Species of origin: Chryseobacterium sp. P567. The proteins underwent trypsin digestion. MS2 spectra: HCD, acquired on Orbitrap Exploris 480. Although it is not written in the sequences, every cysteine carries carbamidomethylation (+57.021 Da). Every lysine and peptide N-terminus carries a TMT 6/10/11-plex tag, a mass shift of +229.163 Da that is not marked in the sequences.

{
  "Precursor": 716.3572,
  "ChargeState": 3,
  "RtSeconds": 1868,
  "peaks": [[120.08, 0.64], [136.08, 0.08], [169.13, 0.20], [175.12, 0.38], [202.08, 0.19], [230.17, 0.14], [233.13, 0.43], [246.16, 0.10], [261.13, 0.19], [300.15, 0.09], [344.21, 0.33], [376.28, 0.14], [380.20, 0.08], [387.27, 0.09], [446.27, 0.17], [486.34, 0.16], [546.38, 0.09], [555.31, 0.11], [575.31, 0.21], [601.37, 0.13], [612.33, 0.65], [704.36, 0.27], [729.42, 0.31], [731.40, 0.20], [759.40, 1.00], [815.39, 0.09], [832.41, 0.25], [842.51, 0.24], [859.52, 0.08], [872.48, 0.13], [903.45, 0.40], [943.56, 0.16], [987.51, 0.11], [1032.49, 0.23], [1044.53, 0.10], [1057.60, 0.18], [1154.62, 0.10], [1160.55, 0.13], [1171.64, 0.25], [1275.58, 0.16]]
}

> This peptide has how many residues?
19 residues in total.

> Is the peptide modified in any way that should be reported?
Yes: deamidation on N8.

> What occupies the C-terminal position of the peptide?
That is arginine (R).

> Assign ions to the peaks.
y1 +R	175.12
y2 +A	246.16
y4 +SL	446.27
y5 +E	575.31
y6 +E	704.36
y7 +Q	832.41
y8 +A	903.45
y9 +E	1032.49
y11 +GA	1160.55
y12 +N[+0.9840]	1275.58
b1 +N	344.21
b4 +PGG	555.31
b5 +G	612.33
b6 +F	759.40
b7 +I	872.48
b8 +N[+0.9840]	987.51
b9 +G	1044.53
y7-NH3	815.39
a6	731.40
imm(F)	120.08
whole tag	230.17

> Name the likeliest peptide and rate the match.
NPGGGFIN[+0.9840]GAEAQEESLAR (0.99)